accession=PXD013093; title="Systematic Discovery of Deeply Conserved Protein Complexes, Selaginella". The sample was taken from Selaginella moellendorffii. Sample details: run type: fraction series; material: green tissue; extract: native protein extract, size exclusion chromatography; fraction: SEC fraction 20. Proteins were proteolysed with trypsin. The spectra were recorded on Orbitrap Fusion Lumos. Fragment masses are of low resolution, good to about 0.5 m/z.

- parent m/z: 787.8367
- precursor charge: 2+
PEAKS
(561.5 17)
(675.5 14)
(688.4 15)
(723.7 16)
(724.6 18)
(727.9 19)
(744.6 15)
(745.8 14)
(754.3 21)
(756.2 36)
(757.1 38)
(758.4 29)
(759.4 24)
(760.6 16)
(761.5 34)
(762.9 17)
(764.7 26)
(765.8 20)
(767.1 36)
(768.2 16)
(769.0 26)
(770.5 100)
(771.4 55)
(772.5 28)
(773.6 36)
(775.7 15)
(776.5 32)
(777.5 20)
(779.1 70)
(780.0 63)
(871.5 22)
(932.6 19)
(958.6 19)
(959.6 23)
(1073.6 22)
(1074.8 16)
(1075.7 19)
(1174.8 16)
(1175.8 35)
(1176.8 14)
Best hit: AEEATDSM(ox)YSAIDR
Match confidence: 90%
Other candidates: none close
Modifications: oxidation on M8 | Cleavages seen: 6 of 13 | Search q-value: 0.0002 | Observed mass: 1573.659 Da | Order not fixed by the main ion series: A1-A4, S10-R14
Ion assignments: {"y(5)": 561.5, "y(6)": 724.6, "prec-H2O^2": 779.1, "y(7)": 871.5, "y(8)": 958.6, "y(9)": 1073.6, "y(9) 13C": 1074.8, "y(10)": 1174.8}